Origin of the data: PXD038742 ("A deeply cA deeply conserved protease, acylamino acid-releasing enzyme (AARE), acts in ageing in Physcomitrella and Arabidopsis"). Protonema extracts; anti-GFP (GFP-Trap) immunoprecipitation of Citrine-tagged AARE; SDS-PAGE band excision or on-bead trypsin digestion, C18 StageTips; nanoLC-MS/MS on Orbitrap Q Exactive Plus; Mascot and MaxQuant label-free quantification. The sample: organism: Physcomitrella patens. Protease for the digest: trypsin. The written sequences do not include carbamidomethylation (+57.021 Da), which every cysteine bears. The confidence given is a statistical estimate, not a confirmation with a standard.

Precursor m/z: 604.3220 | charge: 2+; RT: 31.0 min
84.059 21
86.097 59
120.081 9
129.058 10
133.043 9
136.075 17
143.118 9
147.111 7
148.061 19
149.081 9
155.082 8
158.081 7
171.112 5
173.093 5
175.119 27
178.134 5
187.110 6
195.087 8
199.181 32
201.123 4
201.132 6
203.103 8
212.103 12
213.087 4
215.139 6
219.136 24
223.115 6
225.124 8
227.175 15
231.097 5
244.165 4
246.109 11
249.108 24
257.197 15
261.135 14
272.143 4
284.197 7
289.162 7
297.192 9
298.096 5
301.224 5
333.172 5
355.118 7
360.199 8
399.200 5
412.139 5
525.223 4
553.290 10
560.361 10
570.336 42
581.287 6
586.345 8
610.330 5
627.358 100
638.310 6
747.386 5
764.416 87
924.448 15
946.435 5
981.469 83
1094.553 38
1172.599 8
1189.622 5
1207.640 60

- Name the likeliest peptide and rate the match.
  1. LLGCHGPLANR - 99%

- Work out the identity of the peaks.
  imm. L/I at 86.097 | imm. C(cam) at 133.043 | internal-LG-CO at 143.118 | internal-GP at 155.082 | internal-LG at 171.112 | y1 at 175.119 | internal-HG at 195.087 | a2 at 199.181 | b2 at 227.175 | b3 at 284.197 | y2 at 289.162 | internal-CH at 298.096 | internal-GCH at 355.118 | y3 at 360.199 | internal-GCHG at 412.139 | a5 at 553.290 | y5 at 570.336 | b5 at 581.287 | y6-NH3 at 610.330 | y6 at 627.358 | b6 at 638.310 | y7-NH3 at 747.386 | y7 at 764.416 | y8 at 924.448 | y9 at 981.469 | y10 at 1094.553 | prec at 1207.640

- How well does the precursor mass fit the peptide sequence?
  Error +0.2 ppm vs. calculated m/z 604.3219.

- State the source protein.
  Ribosomal protein L10e/L16 domain-containing protein (LOC112284588, A9RQA3, Physcomitrium patens), residues 199 to 209.

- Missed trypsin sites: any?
  It has none.